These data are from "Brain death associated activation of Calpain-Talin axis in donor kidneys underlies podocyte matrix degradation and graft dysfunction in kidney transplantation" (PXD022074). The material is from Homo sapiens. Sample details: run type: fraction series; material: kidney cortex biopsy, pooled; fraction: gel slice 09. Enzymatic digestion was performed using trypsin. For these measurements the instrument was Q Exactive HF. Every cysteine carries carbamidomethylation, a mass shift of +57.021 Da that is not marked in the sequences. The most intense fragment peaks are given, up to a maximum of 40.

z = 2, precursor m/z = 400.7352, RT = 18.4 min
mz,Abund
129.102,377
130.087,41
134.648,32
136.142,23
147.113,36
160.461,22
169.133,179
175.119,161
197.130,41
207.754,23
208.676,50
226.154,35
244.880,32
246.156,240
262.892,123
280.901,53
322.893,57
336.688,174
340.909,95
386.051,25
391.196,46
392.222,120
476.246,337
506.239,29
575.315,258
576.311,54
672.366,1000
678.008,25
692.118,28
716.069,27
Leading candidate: KPVTEAR
Certainty: confident, 99%
Modified residues: none
Monoisotopic mass: 799.4552 Da
Error: +0.8 ppm
Intensity explained: 68%
Backbone bonds with an ion: 5 of 6
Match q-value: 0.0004
Taxon: Homo sapiens
Observed mass: 799.456 Da
Stretches of unproven order: T4-E5
Ions assigned: internal PV-CO at 169.133; y1 at 175.119; internal PV at 197.130; b2 at 226.154; y2 at 246.156; y6++ at 336.688; prec-NH3++ at 392.222; y4 at 476.246; y5 at 575.315; y6 at 672.366